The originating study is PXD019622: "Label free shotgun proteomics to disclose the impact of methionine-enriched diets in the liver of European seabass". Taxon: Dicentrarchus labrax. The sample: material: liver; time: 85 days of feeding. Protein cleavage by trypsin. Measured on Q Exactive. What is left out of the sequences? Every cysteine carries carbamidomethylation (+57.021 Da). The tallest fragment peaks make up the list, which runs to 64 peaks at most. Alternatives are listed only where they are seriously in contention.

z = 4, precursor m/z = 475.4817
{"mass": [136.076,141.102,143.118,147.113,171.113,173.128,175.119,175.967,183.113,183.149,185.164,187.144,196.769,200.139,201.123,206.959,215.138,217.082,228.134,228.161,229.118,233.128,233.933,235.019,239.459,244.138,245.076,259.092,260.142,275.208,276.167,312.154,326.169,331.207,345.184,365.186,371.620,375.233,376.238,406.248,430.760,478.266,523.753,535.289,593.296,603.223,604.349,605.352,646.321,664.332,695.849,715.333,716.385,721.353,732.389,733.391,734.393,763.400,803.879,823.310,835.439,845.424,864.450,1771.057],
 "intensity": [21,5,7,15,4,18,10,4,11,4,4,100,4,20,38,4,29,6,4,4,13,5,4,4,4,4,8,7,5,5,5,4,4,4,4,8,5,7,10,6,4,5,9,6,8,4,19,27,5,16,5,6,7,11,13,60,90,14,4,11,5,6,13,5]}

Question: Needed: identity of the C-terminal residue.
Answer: It is lysine (K).

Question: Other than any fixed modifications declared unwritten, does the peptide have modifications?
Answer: None to report.

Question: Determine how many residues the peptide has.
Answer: Length: 16 residues.

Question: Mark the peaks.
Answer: 136.076 is imm. Y, 147.113 is y1, 201.123 is a2, 229.118 is b2, 275.208 is y2, 406.248 is y3, 535.289 is y4, 646.321 is y5-H2O, 664.332 is y5, 763.400 is y6, 864.450 is y7

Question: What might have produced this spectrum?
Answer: IDEDKDGYVTVEEMKK
Conf.: confident

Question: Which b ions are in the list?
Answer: b2.

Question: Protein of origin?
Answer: Calumenin b (calub, A0A8C4IGT2), residues 80 to 95.